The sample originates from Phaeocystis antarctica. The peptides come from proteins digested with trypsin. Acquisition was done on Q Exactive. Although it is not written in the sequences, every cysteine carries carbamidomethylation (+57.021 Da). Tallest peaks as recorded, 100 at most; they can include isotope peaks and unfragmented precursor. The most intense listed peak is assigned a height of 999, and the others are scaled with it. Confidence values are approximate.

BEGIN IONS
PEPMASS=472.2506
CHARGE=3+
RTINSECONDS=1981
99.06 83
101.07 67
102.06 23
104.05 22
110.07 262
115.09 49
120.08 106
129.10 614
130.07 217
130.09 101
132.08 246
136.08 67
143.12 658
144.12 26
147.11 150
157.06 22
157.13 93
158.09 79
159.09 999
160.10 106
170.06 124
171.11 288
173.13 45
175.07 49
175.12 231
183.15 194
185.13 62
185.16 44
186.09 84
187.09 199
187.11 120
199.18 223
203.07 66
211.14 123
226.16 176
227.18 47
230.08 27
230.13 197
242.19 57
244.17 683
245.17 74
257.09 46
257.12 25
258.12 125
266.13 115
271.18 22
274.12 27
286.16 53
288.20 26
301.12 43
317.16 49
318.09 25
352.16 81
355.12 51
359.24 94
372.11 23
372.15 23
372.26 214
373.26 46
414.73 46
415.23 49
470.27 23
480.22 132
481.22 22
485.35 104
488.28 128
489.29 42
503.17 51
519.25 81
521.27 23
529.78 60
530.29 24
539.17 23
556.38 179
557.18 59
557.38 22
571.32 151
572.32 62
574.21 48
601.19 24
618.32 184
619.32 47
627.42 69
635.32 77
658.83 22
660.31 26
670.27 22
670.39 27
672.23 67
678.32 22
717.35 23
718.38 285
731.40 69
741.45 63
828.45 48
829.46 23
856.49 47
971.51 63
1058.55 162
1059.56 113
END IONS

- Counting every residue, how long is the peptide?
  13 residues in total.

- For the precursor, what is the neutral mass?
  First m/z − 1.00728, then × 3: 1413.730 Da.

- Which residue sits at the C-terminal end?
  K, that is, lysine.

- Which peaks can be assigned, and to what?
  129.10 is y1-H2O | 130.09 is y1-NH3 | 143.12 is a2 | 144.12 is a2 M+1 | 147.11 is y1 | 159.09 is Imm-W | 160.10 is Imm-W M+1 | 171.11 is b2 | 226.16 is y2-H2O | 244.17 is y2 | 245.17 is y2 M+1 | 257.12 is int(NAA) | 301.12 is int(DNA) | 318.09 is int(SDD) | 372.26 is y3 | 373.26 is y3 M+1 | 485.35 is y4 | 521.27 is y10-NH3++ | 529.78 is y10++ | 556.38 is y5 | 557.38 is y5 M+1 | 627.42 is y6 | 741.45 is y7 | 856.49 is y8 | 971.51 is y9 | 1058.55 is y10 | 1059.56 is y10 M+1

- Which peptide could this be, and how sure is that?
  VAWSDDNAAIKPK (0.99)

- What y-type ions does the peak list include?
  y1, y2, y3, y4, y5, y6, y7, y8, y9 and y10.